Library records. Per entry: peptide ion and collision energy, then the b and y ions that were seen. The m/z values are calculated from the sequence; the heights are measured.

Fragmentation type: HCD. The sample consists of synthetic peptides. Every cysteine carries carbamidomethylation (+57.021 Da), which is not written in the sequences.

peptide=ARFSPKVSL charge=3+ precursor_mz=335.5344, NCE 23
132.102|10000 [y1], 219.134|771 [y2], 228.146|958 [b2], 231.627|405 [b4++], 272.179|902 [y5++], 280.153|282 [b5++]
318.202|160 [y3], 344.200|556 [b6++], 375.214|1675 [b3], 393.735|1210 [b7++], 437.251|6182 [b8++], 446.297|778 [y4]
462.246|2751 [b4], 543.350|2759 [y5], 687.394|1238 [b6]

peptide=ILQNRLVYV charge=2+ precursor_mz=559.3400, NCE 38
118.086|1464 [y1], 227.175|1869 [b2], 281.150|5381 [y2], 313.193|1565 [b5++], 355.234|493 [b3], 369.735|197 [b6++]
469.277|164 [b4], 625.378|6807 [b5], 649.403|569 [y5], 738.462|4937 [b6], 763.446|3538 [y6], 837.531|5547 [b7]
891.505|10000 [y7], 1000.594|699 [b8], 1004.589|4382 [y8]

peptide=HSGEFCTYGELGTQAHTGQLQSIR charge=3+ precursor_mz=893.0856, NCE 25
175.119|2422 [y1], 225.098|10000 [b2], 282.120|862 [b3], 288.203|676 [y2], 375.235|1246 [y3], 411.162|2413 [b4]
503.294|802 [y4], 520.286|4788 [y9++], 555.804|1460 [y10++], 558.231|1731 [b5], 616.378|1220 [y5], 619.834|1178 [y11++]
641.264|770 [b11++], 669.775|800 [b12++], 670.357|1058 [y12++], 698.868|2742 [y13++], 718.261|851 [b6], 755.410|2402 [y14++]
801.458|4231 [y7], 819.309|1142 [b7], 848.442|2615 [y16++], 888.376|5029 [b16++], 902.505|6802 [y8], 929.974|1693 [y17++]
938.900|2922 [b17++], 980.498|2458 [y18++], 982.372|1669 [b8], 1039.564|4021 [y9], 1060.513|2196 [y19++], 1110.601|2502 [y10]
1134.047|1627 [y20++], 1168.436|2776 [b10], 1227.079|6909 [y22++], 1238.660|1021 [y11], 1270.595|4836 [y23++], 1338.542|1146 [b12]
1396.729|1174 [y13], 1638.685|1016 [b15]

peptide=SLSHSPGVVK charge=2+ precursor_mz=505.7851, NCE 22
147.113|1627 [y1], 201.123|1652 [b2], 246.181|1178 [y2], 288.155|622 [b3], 345.250|60 [y3], 362.211|2671 [y7++]
383.198|210 [b8++], 402.271|80 [y4], 405.727|10000 [y8++], 425.214|1100 [b4], 432.732|222 [b9++], 462.269|611 [y9++]
499.324|1256 [y5], 512.246|1145 [b5], 586.356|2246 [y6], 666.321|97 [b7], 723.415|988 [y7], 765.389|1084 [b8]
810.447|2274 [y8], 864.457|1333 [b9]

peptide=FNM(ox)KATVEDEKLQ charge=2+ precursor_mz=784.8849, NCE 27
147.076|2695 [y1], 260.160|5435 [y2], 262.119|3035 [b2], 388.255|2993 [y3], 409.154|2971 [b3], 469.226|78 [b8++]
517.298|3694 [y4], 526.740|331 [b9++], 537.249|1780 [b4], 580.812|625 [y10++], 591.261|958 [b10++], 608.286|2954 [b5]
632.325|1982 [y5], 654.329|2455 [y11++], 655.308|2654 [b11++], 709.334|1531 [b6], 711.351|1486 [y12++], 711.850|10000 [b12++]
761.368|3171 [y6], 808.402|1942 [b7], 860.436|1642 [y7], 937.445|975 [b8], 961.484|3181 [y8], 1032.521|3369 [y9]
1052.472|1738 [b9], 1160.616|1475 [y10], 1181.514|2111 [b10], 1307.651|327 [y11], 1309.609|1338 [b11], 1422.693|345 [b12]

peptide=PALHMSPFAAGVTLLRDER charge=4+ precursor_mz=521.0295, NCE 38
169.097|1620 [b2], 175.119|3318 [y1], 275.644|433 [b5++], 282.181|820 [b3], 304.162|10000 [y2], 319.160|1178 [b6++]
367.686|1895 [b7++], 419.240|2162 [b4], 451.756|923 [y7++], 501.291|500 [y8++], 529.801|2472 [y9++], 550.281|956 [b5]
565.320|3130 [y10++], 600.838|6104 [y11++], 637.313|1490 [b6], 674.373|1890 [y12++], 722.899|3440 [y13++], 766.415|582 [y14++]
881.434|610 [b8]

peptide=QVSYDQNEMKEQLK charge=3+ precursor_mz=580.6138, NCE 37
147.113|10000 [y1], 228.134|1825 [b2], 260.197|4255 [y2], 388.255|2520 [y3], 510.263|2180 [y8++], 517.298|5630 [y4]
574.292|1721 [y9++], 631.806|4707 [y10++], 645.393|5269 [y5], 713.338|2480 [y11++], 756.854|1718 [y12++], 776.433|5601 [y6]
905.476|3066 [y7], 1019.519|4810 [y8], 1147.578|750 [y9], 1262.604|1326 [y10]

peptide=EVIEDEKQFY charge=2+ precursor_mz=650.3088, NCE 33
182.081|5942 [y1], 229.118|10000 [b2], 329.150|2832 [y2], 342.202|875 [b3], 457.208|967 [y3], 471.245|351 [b4]
536.253|235 [y8++], 585.303|2271 [y4], 714.346|1924 [y5], 829.373|3328 [y6], 843.409|499 [b7], 958.415|3833 [y7]
971.468|1941 [b8], 1071.499|2402 [y8], 1118.536|448 [b9], 1170.568|136 [y9]

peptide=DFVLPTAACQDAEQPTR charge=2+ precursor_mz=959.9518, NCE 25
175.119|126 [y1], 263.103|2069 [b2], 362.171|7671 [b3], 373.219|1602 [y3], 475.255|1873 [b4], 501.278|740 [y4]
572.308|160 [b5], 630.321|221 [y5], 673.356|115 [b6], 674.302|36 [y12++], 701.358|351 [y6], 722.828|10000 [y13++]
744.393|384 [b7], 779.370|3748 [y14++], 815.430|417 [b8], 816.385|339 [y7], 828.904|190 [y15++], 944.443|411 [y8]
975.460|163 [b9], 1103.519|66 [b10], 1104.474|1121 [y9], 1175.511|1406 [y10], 1218.546|26 [b11], 1246.548|500 [y11]
1289.583|33 [b12], 1347.596|272 [y12], 1418.626|118 [b13], 1444.649|5605 [y13], 1546.684|215 [b14], 1557.733|331 [y14]

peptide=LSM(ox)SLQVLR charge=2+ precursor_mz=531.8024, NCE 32
175.119|1726 [y1], 201.123|1589 [b2], 258.169|75 [y4++], 288.203|1595 [y2], 314.711|74 [y5++], 348.159|617 [b3]
358.227|20 [y6++], 387.271|2081 [y3], 431.744|1154 [y7++], 435.191|369 [b4], 475.260|1000 [y8++], 515.330|4504 [y4]
548.275|107 [b5], 628.414|2937 [y5], 676.333|79 [b6], 715.446|10000 [y6], 775.402|80 [b7], 862.482|2554 [y7]
949.514|2361 [y8]

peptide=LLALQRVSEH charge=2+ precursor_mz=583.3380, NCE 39
156.077|10000 [y1], 227.175|5952 [b2], 285.119|506 [y2], 298.213|2078 [b3], 314.164|127 [y5++], 372.151|1112 [y3]
378.193|210 [y6++], 411.297|133 [b4], 434.735|912 [y7++], 470.254|1560 [y8++], 471.220|440 [y4], 526.796|1172 [y9++]
539.355|55 [b5], 627.321|741 [y5], 695.456|596 [b6], 755.379|1752 [y6], 794.525|125 [b7], 868.464|2047 [y7]
881.557|305 [b8], 939.501|5806 [y8], 1010.599|1054 [b9], 1052.585|1113 [y9]

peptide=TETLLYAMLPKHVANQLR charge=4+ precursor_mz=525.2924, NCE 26
175.119|610 [y1], 231.098|6543 [b2], 354.877|612 [y9+++], 392.572|512 [y10+++], 419.238|694 [y7++], 436.252|560 [y11+++]
466.920|632 [b12+++], 514.285|1582 [y13+++], 530.305|1224 [y4], 531.812|8125 [y9++], 551.980|3979 [y14+++], 558.313|629 [b5]
588.354|2544 [y10++], 589.675|1595 [y15+++], 601.342|1132 [y5], 623.357|7261 [y16+++], 642.017|511 [b17+++], 653.874|4885 [y11++]
666.372|1250 [y17+++], 689.393|7905 [y12++], 721.377|924 [b6], 770.924|10000 [y13++], 827.466|7812 [y14++], 837.469|1077 [y7]
923.454|545 [b8], 1062.617|797 [y9]

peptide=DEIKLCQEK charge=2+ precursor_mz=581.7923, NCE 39
147.113|5483 [y1], 245.077|10000 [b2], 276.155|1454 [y2], 358.161|1051 [b3], 403.215|2834 [y6++], 404.214|1279 [y3]
459.758|1882 [y7++], 524.279|353 [y8++], 564.245|5591 [y4], 599.340|826 [b5], 677.329|8589 [y5], 759.371|373 [b6]
805.424|7847 [y6], 918.508|2085 [y7]

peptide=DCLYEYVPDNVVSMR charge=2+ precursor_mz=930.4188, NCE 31
276.065|2573 [b2], 389.149|2571 [b3], 552.212|340 [b4], 681.255|532 [b5], 705.371|1372 [y6], 844.318|365 [b6]
917.451|10000 [y8], 1016.519|3279 [y9], 1179.583|3230 [y10], 1308.625|1791 [y11], 1471.689|1058 [y12]